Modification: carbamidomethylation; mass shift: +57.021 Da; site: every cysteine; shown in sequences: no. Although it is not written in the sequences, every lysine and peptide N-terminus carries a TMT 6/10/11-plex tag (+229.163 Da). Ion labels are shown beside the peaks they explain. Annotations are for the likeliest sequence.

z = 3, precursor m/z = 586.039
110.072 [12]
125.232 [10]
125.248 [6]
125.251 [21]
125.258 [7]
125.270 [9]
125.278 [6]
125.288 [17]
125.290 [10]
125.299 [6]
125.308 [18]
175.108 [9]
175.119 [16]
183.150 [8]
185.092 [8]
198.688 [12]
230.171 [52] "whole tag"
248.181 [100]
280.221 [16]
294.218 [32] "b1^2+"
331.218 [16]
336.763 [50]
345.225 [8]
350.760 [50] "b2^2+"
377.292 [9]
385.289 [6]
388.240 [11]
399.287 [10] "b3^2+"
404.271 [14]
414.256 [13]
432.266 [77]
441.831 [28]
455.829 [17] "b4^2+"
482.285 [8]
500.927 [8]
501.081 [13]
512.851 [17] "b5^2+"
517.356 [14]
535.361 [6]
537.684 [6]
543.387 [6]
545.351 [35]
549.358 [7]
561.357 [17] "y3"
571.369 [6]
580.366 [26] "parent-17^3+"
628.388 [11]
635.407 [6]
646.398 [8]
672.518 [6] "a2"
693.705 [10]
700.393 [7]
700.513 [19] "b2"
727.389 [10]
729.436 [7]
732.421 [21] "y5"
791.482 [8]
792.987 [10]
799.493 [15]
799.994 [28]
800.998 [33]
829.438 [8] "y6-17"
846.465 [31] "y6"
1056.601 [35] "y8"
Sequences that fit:
1) KIPINGNGKQ [very high]
PTMs: only the fixed ones; Explained intensity: 30%; Cleavages seen: 6 of 9; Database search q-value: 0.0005; Neutral mass: 1755.095 Da

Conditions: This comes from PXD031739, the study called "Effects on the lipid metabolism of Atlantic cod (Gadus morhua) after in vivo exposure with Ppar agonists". The material is from Gadus morhua. The sample: material: liver. For digestion, trypsin was used. The instrument in this experiment was Q Exactive; ions were fragmented by HCD.